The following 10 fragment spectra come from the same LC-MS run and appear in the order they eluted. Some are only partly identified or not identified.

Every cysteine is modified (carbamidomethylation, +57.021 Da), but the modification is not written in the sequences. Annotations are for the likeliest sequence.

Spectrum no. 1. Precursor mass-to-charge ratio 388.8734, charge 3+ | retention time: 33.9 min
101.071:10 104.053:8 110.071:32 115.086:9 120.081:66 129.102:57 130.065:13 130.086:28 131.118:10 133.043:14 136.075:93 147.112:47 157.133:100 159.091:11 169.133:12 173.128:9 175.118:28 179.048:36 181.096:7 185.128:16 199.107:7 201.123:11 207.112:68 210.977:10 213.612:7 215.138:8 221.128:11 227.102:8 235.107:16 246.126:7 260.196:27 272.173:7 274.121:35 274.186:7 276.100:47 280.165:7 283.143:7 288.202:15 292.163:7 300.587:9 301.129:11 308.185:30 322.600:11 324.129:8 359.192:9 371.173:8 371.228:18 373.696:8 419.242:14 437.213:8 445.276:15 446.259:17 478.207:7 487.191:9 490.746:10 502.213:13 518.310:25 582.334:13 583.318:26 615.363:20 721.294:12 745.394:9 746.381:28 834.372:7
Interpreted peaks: 147.112: y(1)+ +K | 260.196: y(2)+ +I | 446.259: y(4)+ +GQ[Deamidated] | 583.318: y(5)+ +H | 292.163: y(5)++ | 746.381: y(6)+ +Y | 373.696: y(6)++ | 490.746: y(8)++ +SF | 185.128: b(2)+ +AL | 129.102: y(1)-H2O+ | 130.086: y(1)-NH3+ | 371.228: y(3)-H2O+ | 157.133: a(2)+ | 173.128: internal LS-CO | 201.123: internal LS | 207.112: internal SF-CO | 235.107: internal SF | 301.129: internal YH | 324.129: internal HGQ[Deamidated] | 437.213: internal HGQ[Deamidated]I | 487.191: internal YHGQ[Deamidated] | 110.071: immonium H | 120.081: immonium F | 136.075: immonium Y
Shortlist:
1) ALSFYHGQ[Deamidated]IK	good
Elemental formula: C55H81N13O15
Intensity explained: 57%
Source protein: Uncharacterized protein LOC116286621 (LOC116286621, A0A6P8GZW3)
Measured neutral mass: 1163.598 Da

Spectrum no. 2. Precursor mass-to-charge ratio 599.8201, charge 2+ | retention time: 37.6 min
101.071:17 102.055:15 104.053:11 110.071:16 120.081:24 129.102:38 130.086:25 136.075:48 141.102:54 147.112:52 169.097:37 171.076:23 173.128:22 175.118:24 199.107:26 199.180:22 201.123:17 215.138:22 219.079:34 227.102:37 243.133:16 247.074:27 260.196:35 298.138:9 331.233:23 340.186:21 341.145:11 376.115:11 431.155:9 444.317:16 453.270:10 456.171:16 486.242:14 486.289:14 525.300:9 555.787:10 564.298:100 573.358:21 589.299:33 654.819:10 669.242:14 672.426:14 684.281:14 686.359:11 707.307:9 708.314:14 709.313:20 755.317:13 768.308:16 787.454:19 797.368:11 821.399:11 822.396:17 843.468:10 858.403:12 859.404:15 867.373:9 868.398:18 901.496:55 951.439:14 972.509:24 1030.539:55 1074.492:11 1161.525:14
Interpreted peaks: no ion series assigned
Shortlist: unidentified
Measured neutral mass: 1197.626 Da

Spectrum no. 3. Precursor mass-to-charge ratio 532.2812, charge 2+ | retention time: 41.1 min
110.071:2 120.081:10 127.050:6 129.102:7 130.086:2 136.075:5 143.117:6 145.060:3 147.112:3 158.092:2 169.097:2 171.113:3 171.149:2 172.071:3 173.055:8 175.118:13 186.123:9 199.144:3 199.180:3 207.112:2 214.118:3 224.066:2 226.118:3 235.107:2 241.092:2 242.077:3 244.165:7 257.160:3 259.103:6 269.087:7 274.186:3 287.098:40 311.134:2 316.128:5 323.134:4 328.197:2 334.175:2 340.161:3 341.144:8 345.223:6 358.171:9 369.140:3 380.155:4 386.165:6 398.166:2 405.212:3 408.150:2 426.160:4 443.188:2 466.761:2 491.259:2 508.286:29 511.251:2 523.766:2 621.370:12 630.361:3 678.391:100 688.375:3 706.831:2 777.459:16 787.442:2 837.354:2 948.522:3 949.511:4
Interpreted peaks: 175.118: y(1)+ +R | 274.186: y(2)+ +V | 345.223: y(3)+ +A | 508.286: y(4)+ +Y | 621.370: y(5)+ +I | 678.391: y(6)+ +G | 777.459: y(7)+ +V | 948.522: y(9)+ +GN | 173.055: b(2)+ +N[Deamidated]G | 287.098: b(3)+ +N | 386.165: b(4)+ +V | 443.188: b(5)+ +G | 158.092: y(1)-NH3+ | 257.160: y(2)-NH3+ | 328.197: y(3)-NH3+ | 491.259: y(4)-NH3+ | 269.087: b(3)-H2O+ | 369.140: b(4)-NH3+ | 426.160: b(5)-NH3+ | 145.060: a(2)+ | 259.103: a(3)+ | 358.171: a(4)+ | 523.766: parent-NH3++ | 143.117: internal GI-CO | 171.113: internal GI | 172.071: internal GN | 186.123: internal NV-CO | 207.112: internal YA-CO | 214.118: internal NV | 235.107: internal YA | 334.175: internal GIY | 405.212: internal GIYA | 136.075: immonium Y
Shortlist:
1) N[Deamidated]GNVGIYAVR	good
2) NGN[Deamidated]VGIYAVR	speculative
Positional isomers that this scan does not fully resolve.
Elemental formula: C46H74N14O15
Intensity explained: 75%
Source protein: Uncharacterized protein LOC116307005 (LOC116307005, A0A6P8J4T9)
Measured neutral mass: 1062.548 Da

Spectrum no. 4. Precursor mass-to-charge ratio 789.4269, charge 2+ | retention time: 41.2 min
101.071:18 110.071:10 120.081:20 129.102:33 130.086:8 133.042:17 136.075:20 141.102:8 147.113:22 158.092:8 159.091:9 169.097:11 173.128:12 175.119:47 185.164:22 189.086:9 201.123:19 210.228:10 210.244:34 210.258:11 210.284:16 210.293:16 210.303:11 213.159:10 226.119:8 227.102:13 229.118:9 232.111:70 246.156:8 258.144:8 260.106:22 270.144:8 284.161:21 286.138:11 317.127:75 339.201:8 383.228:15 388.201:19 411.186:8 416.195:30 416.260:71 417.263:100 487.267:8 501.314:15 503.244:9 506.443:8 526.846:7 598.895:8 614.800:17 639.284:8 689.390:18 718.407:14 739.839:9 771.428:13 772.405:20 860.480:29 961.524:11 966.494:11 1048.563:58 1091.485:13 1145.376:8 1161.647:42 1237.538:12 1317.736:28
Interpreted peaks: 147.113: y(1)+ +K | 718.407: y(6)+ | 860.480: y(8)+ +AA | 961.524: y(9)+ +T | 1048.563: y(10)+ +S | 1161.647: y(11)+ +L | 1317.736: y(13)+ +GV | 260.106: b(2)+ +CV | 317.127: b(3)+ +G | 416.195: b(4)+ +V | 129.102: y(1)-H2O+ | 130.086: y(1)-NH3+ | 771.428: y(7)-H2O+ | 133.042: a(1)+ | 232.111: a(2)+ | 388.201: a(4)+ | 101.071: immonium Q
Shortlist:
1) CVGVLSTAATQQTLK via the M+1 peak	firm
Elemental formula: C66H117N19O23S
Intensity explained: 40%
Source protein: TATA-binding protein-associated factor 172-like (LOC116292722, A0A6P8HTD2)
Measured neutral mass: 1576.839 Da (M+1 peak)

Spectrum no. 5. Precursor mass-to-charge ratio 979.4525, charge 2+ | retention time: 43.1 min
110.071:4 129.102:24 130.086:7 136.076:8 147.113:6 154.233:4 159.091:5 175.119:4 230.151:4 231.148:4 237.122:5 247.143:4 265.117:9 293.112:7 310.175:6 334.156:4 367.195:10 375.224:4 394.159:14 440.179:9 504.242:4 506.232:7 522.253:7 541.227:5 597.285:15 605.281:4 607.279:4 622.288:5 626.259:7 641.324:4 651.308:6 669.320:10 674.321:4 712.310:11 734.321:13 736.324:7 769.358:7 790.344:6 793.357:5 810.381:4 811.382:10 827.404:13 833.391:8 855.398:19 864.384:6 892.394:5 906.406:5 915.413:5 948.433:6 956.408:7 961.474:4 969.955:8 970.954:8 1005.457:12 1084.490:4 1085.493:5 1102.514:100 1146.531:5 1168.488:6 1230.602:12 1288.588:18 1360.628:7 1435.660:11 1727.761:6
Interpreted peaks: 147.113: y(1)+ +K | 310.175: y(2)+ +Y | 367.195: y(3)+ +G | 597.285: y(5)+ +TE | 712.310: y(6)+ +D | 811.382: y(7)+ +V | 948.433: y(8)+ +H | 1005.457: y(9)+ +G | 1102.514: y(10)+ +P | 1288.588: y(11)+ +W | 1435.660: y(12)+ +F | 1727.761: y(14)+ +YE | 864.384: y(14)++ | 230.151: b(2)+ +KT | 522.253: b(4)+ +YE | 669.320: b(5)+ +F | 855.398: b(6)+ +W | 1146.531: b(9)+ +PGH | 1360.628: b(11)+ +VD | 129.102: y(1)-H2O+ | 130.086: y(1)-NH3+ | 1084.490: y(10)-H2O+ | 1085.493: y(10)-NH3+ | 504.242: b(4)-H2O+ | 651.308: b(5)-H2O+ | 641.324: a(5)+ | 827.404: a(6)+ | 969.955: parent-H2O++ | 237.122: internal TY-CO | 265.117: internal TY | 293.112: internal YE | 334.156: internal FW | 394.159: internal TYE | 440.179: internal YEF | 506.232: internal PGHVD | 541.227: internal TYEF | 607.279: internal PGHVDT | 626.259: internal YEFW | 110.071: immonium H | 136.076: immonium Y | 159.091: immonium W
Shortlist:
1) KTYEFWPGHVDTEGYK via the M+1 peak	good
Elemental formula: C92H125N21O27
Intensity explained: 76%
Source protein: Uncharacterized protein LOC116308546 (LOC116308546, A0A6P8JEN2)
Measured neutral mass: 1956.890 Da (M+1 peak)

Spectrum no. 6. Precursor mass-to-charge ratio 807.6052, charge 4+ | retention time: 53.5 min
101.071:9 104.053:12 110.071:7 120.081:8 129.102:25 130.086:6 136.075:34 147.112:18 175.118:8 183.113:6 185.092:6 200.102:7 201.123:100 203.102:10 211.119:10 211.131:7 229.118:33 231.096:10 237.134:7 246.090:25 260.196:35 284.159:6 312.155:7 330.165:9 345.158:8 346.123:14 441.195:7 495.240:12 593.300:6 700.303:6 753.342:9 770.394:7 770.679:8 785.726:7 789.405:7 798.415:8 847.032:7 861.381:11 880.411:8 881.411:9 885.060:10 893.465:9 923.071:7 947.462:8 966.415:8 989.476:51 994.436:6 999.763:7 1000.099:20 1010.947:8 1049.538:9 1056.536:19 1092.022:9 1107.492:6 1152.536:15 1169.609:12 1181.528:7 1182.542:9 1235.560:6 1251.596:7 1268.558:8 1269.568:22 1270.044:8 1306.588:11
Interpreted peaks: 147.112: y(1)+ +K | 260.196: y(2)+ +I | 947.462: y(8)+ | 1107.492: y(9)+ +C | 1235.560: y(10)+ +Q | 1306.588: y(11)+ +A | 753.342: y(13)++ +AQ | 861.381: y(15)++ +SE | 1010.947: y(18)++ +ADL | 1270.044: y(22)++ | 847.032: y(22)+++ | 923.071: y(24)+++ +DI | 999.763: y(26)+++ +TE | 229.118: b(2)+ +DL | 330.165: b(3)+ +T | 129.102: y(1)-H2O+ | 130.086: y(1)-NH3+ | 312.155: b(3)-H2O+ | 441.195: b(4)-H2O+ | 201.123: a(2)+ | 346.123: internal TED | 101.071: immonium Q | 1000.099: y(26)+++ isotope
Shortlist:
1) DLTEDIDDCKADLSEAQAQCDAKEEDIK via the M+2 peak	good
Elemental formula: C129H209N35O57S2
Intensity explained: 45%
Source protein: Major antigen-like (LOC116302483, A0A6P8IMP2)
Measured neutral mass: 3226.392 Da (M+2 peak)

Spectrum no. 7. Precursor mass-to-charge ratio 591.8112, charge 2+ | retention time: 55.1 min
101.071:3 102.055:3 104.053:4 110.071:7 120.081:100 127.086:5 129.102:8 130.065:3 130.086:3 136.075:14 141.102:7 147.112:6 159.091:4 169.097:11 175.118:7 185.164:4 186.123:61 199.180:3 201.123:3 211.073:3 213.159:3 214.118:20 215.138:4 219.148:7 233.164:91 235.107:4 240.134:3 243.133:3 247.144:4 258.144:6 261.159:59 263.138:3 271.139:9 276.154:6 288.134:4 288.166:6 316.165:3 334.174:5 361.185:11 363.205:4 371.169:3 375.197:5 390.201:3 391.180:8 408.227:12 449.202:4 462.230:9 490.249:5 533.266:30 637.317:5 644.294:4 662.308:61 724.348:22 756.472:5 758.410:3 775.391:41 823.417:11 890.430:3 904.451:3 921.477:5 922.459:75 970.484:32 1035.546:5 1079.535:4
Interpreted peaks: 147.112: y(1)+ +K | 261.159: y(2)+ +N | 408.227: y(3)+ +F | 662.308: b(5)+ | 775.391: b(6)+ +L | 922.459: b(7)+ +F | 129.102: y(1)-H2O+ | 130.086: y(1)-NH3+ | 1035.546: y(8)-H2O+ | 644.294: b(5)-H2O+ | 904.451: b(7)-H2O+ | 102.055: a(1)+ | 533.266: internal FE[Methyl]KN | 120.081: immonium F
Shortlist:
1) EFE[Methyl]KNLFNK	speculative
2) E[Methyl]FEKNLFNK	speculative
3) HSQRQRGGTR	speculative
4) EFEK[Methyl]NLFNK	speculative
Measured neutral mass: 1181.608 Da

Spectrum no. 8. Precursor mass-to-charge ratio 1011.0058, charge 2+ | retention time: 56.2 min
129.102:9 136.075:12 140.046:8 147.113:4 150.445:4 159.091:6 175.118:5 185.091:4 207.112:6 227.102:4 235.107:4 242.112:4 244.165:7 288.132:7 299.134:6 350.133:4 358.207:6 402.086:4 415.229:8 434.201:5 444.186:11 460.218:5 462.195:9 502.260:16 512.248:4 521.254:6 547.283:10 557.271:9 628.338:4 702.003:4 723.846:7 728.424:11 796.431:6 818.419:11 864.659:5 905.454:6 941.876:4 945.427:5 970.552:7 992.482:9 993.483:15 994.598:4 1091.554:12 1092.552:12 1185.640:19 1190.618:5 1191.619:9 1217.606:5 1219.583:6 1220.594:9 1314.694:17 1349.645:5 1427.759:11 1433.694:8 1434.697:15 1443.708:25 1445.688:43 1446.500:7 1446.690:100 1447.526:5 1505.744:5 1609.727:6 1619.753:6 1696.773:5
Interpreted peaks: 147.113: y(1)+ +K | 521.254: y(5)+ | 818.419: y(8)+ +PTV | 905.454: y(9)+ +S | 992.482: y(10)+ +S | 1091.554: y(11)+ +V | 1190.618: y(12)+ +V | 1433.694: y(15)+ +GGE | 1619.753: y(17)+ +DA | 288.132: b(2)+ +WT | 129.102: y(1)-H2O+ | 159.091: immonium W | 993.483: y(10)+ isotope | 1092.552: y(11)+ isotope | 1191.619: y(12)+ isotope | 1434.697: y(15)+ isotope
Shortlist:
1) WTLDAGGEVVSSPTVTESGK via the M+1 peak	good
Elemental formula: C87H138N22O33
Intensity explained: 22%
Source protein: Uncharacterized protein LOC116291382 (LOC116291382, A0A6P8HF83)
Measured neutral mass: 2019.997 Da (M+1 peak)

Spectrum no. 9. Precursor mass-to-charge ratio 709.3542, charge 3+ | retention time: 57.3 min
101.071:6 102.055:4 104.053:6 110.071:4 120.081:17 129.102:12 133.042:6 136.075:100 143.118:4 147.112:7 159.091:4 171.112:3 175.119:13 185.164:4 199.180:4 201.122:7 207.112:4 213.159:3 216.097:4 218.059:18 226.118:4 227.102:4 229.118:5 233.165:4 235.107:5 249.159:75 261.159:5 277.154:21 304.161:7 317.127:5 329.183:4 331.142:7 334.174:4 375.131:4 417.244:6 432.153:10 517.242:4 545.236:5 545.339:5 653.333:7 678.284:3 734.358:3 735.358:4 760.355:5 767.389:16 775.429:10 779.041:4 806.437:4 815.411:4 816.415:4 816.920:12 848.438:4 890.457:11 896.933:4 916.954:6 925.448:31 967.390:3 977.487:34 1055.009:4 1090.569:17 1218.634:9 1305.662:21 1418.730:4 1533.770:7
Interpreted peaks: 175.119: y(1)+ +R | 417.244: y(3)+ +VE[Methyl] | 545.339: y(4)+ +K | 775.429: y(6)+ +TE | 890.457: y(7)+ +D | 977.487: y(8)+ +S | 1090.569: y(9)+ +L | 1218.634: y(10)+ +Q | 1305.662: y(11)+ +S | 653.333: y(11)++ | 1533.770: y(13)+ +DL | 767.389: y(13)++ | 816.920: y(14)++ +V | 896.933: y(15)++ +C | 925.448: y(16)++ +G | 277.154: b(2)+ +YL | 334.174: b(3)+ +G | 329.183: y(5)-NH3++ | 249.159: a(2)+ | 143.118: internal LG-CO | 171.112: internal LG | 201.122: internal LS | 216.097: internal SQ | 218.059: internal GC | 229.118: internal DL | 317.127: internal GCV | 331.142: internal LGC | 375.131: internal CVD | 432.153: internal GCVD | 101.071: immonium Q | 102.055: immonium E | 133.042: immonium C(cam) | 136.075: immonium Y
Shortlist:
1) YLGCVDLSQLSDTEKVE[Methyl]R	fair
2) YLGCVDLSQLSDTEK[Methyl]VER	speculative
Positional isomers that this scan does not fully resolve.
Measured neutral mass: 2125.041 Da

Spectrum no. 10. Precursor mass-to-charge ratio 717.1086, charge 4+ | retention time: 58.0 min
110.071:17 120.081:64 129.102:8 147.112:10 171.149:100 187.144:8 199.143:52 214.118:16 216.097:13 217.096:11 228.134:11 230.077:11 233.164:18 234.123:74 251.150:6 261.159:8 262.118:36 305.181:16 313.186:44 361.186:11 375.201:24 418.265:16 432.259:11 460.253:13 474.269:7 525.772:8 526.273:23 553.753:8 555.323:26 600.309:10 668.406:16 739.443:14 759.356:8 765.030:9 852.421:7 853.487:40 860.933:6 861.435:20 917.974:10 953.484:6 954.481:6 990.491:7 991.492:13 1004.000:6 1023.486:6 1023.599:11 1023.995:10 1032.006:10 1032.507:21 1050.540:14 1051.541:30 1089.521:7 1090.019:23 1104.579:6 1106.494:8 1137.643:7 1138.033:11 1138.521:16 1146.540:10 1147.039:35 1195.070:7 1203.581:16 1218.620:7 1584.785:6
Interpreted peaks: 147.112: y(1)+ +K | 305.181: y(3)+ +SA | 418.265: y(4)+ +L | 555.323: y(5)+ +H | 668.406: y(6)+ +L | 739.443: y(7)+ +A | 853.487: y(8)+ +N | 1023.599: y(10)+ +GL | 1137.643: y(11)+ +N | 860.933: y(16)++ | 1032.006: y(20)++ | 1089.521: y(21)++ +D | 1146.540: y(22)++ +N | 199.143: b(2)+ +VV | 313.186: b(3)+ +N | 460.253: b(4)+ +F | 129.102: y(1)-H2O+ | 852.421: y(16)-NH3++ | 1023.486: y(20)-NH3++ | 1138.033: y(22)-NH3++ | 1147.039: b(22)-NH3++ | 171.149: a(2)+ | 432.259: a(4)+ | 214.118: internal VN | 228.134: internal LN | 230.077: internal ND | 233.164: internal FL-CO | 234.123: internal NF-CO | 251.150: internal IH | 261.159: internal FL | 262.118: internal NF | 361.186: internal VNF | 375.201: internal NFL | 474.269: internal VNFL | 110.071: immonium H | 120.081: immonium F | 861.435: y(16)++ isotope | 1023.995: y(20)-NH3++ isotope | 1032.507: y(20)++ isotope | 1090.019: y(21)++ isotope
Shortlist:
1) VVNFLNDGGDIHTCNANGLNALHLSAK via the M+1 peak	good
2) VVNFLNDGGDIHTCN[Deamidated]ANGLNALHLSAK	speculative
Either deamidation, or the instrument picked a heavier isotope.
Elemental formula: C122H194N38O40S
Intensity explained: 77%
Measured neutral mass: 2864.405 Da (M+1 peak)

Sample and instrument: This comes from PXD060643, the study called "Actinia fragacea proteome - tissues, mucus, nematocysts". The material is from Actinia fragacea. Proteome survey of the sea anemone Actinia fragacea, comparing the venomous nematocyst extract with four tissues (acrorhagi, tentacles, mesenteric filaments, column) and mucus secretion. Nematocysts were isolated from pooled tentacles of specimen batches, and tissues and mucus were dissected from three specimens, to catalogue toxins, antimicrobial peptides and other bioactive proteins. Experimental condition: material: nematocysts; extract: SDT buffer protein extract, trypsin digest. Proteins were proteolysed with trypsin. Note that the instrument was Q Exactive HF.